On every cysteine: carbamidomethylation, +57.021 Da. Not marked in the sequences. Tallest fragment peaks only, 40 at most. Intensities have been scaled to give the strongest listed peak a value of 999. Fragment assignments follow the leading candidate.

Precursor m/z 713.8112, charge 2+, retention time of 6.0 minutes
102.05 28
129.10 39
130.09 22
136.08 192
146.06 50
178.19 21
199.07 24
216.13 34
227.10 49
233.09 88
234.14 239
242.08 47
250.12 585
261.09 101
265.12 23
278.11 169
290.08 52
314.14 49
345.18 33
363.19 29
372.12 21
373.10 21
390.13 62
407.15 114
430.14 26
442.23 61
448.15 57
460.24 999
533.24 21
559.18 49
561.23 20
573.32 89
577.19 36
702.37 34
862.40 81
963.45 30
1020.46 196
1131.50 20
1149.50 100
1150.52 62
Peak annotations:
mz,ion
234.14,y(2) +SK
363.19,y(3) +E
460.24,y(4) +P
573.32,y(5) +I
702.37,y(6) +E
862.40,y(7) +C
963.45,y(8) +T
1020.46,y(9) +G
1149.50,y(10) +E
278.11,b(2) +NY
407.15,b(3) +E
129.10,y(1)-H2O
130.09,y(1)-NH3
216.13,y(2)-H2O
345.18,y(3)-H2O
442.23,y(4)-H2O
1131.50,y(10)-H2O
261.09,b(2)-NH3
390.13,b(3)-NH3
250.12,a(2)
227.10,PE internal
290.08,CE internal
314.14,PES internal
448.15,EGTC internal
102.05,immonium E
136.08,immonium Y
Best hit: NYEGTCEIPESK
Reliability: 0.99
Alternative assignments: none
PTMs: only the fixed ones
Explained intensity: 87%
Bond coverage: 9 of 11
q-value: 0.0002
Precursor neutral mass: 1425.608 Da
Residues the ladder does not order: N1-Y2, S11-K12

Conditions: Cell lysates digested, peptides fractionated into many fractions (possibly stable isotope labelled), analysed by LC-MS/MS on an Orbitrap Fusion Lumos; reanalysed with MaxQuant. Sample conditions: material: cells. The protease used was trypsin. Measurements were performed with Orbitrap Fusion Lumos as the instrument.